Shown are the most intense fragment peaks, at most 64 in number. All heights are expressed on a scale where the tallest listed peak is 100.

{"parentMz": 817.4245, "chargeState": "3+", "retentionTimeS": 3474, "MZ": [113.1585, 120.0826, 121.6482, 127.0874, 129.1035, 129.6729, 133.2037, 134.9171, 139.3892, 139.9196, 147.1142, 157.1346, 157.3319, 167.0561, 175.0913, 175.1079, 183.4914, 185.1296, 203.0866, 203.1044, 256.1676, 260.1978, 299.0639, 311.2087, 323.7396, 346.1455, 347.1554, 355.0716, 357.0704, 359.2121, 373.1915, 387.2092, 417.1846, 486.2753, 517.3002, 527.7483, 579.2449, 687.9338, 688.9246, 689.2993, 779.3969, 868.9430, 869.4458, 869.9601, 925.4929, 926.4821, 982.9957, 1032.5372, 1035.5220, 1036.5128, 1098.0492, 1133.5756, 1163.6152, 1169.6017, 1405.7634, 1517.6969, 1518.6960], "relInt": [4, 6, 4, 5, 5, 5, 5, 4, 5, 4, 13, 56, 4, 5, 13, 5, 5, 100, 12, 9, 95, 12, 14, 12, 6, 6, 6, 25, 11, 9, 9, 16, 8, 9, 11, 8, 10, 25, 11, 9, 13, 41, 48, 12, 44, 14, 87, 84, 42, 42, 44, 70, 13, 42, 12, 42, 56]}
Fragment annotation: 147.1142 = y1 +K; 260.1978 = y2 +I; 517.3002 = y4 +QE; 779.3969 = y6 +FD; 1035.5220 = y8 +QQ; 1163.6152 = y9 +K; 868.9430 = y14(2+); 925.4929 = y15(2+) +I; 982.9957 = y16(2+) +D; 1032.5372 = y17(2+) +V; 1098.0492 = y18(2+) +M; 1133.5756 = y19(2+) +A; 185.1296 = b2 +LA; 256.1676 = b3 +A; 387.2092 = b4 +M; 486.2753 = b5 +V; 129.1035 = y1-18; 157.1346 = a2; 359.2121 = a4; 175.0913 = AM-28 internal; 175.1079 = TT-28 internal; 203.0866 = AM internal; 203.1044 = TT internal; 346.1455 = MVD internal; 373.1915 = AAMV internal; 417.1846 = AMVD internal; 120.0826 = imm. F; 869.4458 = y14(2+) M+1
Hits:
1. LAAMVDITTEELKQQFDQEIK, probability 99%
Mods: none; Formula: C107H176N26O37S; Calculated mass: 2449.2410 Da; Precursor error: +4.3 ppm; Share of listed intensity explained: 68%; Bonds covered: 12 of 20; Observed mass: 2449.252 Da

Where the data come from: Biological source: Homo sapiens. Protease used: trypsin. The data were collected using HCD fragmentation.